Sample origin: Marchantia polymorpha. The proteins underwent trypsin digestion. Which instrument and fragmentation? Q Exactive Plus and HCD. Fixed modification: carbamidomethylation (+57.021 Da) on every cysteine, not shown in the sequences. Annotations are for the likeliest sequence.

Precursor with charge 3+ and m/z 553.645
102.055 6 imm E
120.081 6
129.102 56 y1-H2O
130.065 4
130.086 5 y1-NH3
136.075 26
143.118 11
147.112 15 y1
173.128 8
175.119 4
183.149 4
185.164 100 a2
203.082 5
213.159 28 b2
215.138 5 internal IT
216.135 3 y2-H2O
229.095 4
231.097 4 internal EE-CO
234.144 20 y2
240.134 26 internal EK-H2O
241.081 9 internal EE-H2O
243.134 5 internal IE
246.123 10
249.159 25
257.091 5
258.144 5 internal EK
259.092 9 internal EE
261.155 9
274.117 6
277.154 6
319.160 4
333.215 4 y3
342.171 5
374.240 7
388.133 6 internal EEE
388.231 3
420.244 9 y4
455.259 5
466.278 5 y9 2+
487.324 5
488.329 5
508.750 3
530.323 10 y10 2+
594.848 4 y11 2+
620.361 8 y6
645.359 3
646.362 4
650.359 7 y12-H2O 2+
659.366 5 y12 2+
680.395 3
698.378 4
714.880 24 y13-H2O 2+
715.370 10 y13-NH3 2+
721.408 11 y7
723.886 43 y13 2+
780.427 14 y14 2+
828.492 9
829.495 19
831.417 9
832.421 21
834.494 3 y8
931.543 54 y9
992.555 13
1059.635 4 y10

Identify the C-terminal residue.
It is lysine (K).

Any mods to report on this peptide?
None to report.

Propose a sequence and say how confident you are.
VIEEEKPITSLSVSK (confidence 99%)

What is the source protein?
CTLH domain-containing protein (AXG93_1923s1270, A0A176VE31), residues 434 to 448.

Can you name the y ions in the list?
y1, y2, y3, y4, y6, y7, y8, y9, y10, y11, y12, y13 and y14.

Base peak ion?
The ion at m/z 185.164 is a2, corresponding to the first 2 residues (VI), charge 1+, minus CO.

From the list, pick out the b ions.
b2.